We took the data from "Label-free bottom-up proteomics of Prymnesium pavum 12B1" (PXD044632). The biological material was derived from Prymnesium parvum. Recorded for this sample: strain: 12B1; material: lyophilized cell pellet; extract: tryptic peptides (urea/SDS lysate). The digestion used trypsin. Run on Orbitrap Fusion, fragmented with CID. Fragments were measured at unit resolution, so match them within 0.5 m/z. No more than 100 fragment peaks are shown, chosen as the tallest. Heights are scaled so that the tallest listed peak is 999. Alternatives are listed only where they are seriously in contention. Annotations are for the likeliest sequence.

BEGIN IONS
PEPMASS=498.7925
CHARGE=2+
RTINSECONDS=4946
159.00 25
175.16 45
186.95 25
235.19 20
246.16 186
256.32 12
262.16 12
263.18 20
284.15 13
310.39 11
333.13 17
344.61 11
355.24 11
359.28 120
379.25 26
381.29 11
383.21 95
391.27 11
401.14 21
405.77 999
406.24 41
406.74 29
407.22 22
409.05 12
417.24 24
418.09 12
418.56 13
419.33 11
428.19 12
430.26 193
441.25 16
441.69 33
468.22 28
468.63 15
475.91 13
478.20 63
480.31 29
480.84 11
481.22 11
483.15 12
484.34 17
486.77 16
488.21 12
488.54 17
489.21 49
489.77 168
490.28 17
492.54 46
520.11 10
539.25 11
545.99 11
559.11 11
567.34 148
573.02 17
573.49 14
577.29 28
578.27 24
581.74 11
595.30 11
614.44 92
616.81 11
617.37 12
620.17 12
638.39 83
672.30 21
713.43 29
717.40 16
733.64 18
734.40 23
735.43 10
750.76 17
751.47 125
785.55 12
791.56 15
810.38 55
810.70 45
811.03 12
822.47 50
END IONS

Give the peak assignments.
y1 = 175.16, y2 = 246.16, y3 = 359.28, y4 = 430.26, y6 = 614.44, y7 = 713.43, y8++ = 405.77, b2 = 186.95, b4 = 383.21, b6 = 567.34, b7 = 638.39, b8 = 751.47, b9 = 822.47, b5-H2O = 478.20, a2 = 159.00, precursor-H2O++ = 489.77

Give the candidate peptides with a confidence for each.
DAPVLAALAR
Conf.: 99%

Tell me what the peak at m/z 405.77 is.
The ion y8++ accounts for m/z 405.77: the last 8 residues (PVLAALAR), charge 2+.

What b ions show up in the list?
b2, b4, b6, b7, b8 and b9.

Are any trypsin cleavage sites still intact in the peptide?
No, none.